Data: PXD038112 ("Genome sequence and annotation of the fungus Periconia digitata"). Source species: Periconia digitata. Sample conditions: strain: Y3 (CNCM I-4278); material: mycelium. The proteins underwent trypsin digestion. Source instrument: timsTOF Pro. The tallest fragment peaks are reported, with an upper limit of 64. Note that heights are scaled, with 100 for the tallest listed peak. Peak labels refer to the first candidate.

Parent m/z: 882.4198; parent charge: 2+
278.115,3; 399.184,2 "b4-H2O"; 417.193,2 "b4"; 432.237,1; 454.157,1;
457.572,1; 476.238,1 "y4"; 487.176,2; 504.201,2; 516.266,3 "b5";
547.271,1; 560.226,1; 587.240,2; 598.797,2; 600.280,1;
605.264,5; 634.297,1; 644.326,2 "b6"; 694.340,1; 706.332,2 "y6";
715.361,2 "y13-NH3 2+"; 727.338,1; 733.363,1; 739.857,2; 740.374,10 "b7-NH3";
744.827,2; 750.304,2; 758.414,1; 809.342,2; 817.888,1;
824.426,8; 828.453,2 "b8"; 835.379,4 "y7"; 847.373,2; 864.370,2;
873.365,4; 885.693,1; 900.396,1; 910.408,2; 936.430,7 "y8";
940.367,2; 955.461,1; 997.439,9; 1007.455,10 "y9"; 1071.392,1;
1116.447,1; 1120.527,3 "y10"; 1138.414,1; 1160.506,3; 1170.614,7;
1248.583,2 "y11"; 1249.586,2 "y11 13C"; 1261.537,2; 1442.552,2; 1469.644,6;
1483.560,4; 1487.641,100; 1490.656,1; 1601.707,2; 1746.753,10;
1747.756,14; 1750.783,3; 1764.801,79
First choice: SETVVQIATETEATER 90%
Mods: none
Precursor error: -18.9 ppm
Intensity explained: 14%
Bonds covered: 8 of 15
Source protein: PNPLA domain-containing protein (PDIGIT_LOCUS15570, A0A9W4XS86)
Residues: 268-283
Measured neutral mass: 1762.825 Da
Termini: one end was not made by the enzyme
Order not shown by the fragments: S1-V4, T11-E12, A13-R16